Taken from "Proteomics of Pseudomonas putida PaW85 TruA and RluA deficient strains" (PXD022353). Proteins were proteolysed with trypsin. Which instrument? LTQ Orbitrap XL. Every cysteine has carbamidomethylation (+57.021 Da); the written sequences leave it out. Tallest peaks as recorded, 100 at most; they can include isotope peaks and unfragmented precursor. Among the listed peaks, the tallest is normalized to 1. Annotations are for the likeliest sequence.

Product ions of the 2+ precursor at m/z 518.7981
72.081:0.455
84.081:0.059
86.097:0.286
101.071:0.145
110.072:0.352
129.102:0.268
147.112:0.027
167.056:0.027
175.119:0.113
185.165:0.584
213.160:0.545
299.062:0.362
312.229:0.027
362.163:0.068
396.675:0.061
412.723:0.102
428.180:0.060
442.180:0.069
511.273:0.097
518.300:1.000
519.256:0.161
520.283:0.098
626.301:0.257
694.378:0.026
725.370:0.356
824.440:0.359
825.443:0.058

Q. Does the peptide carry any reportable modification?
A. No reportable modification.

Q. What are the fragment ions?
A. 72.08 -> Imm-V | 86.10 -> Imm-L/I | 101.07 -> Imm-Q | 110.07 -> Imm-H | 175.12 -> y1 | 185.17 -> a2 | 213.16 -> b2 | 312.23 -> b3 | 412.72 -> y7^2+ | 511.27 -> y4 | 626.30 -> y5 | 725.37 -> y6 | 824.44 -> y7 | 825.44 -> y7 M+1

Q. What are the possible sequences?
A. VLVVDQHAR (99%)

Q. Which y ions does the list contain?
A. y1, y4, y5, y6 and y7.

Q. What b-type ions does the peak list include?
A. b2 and b3.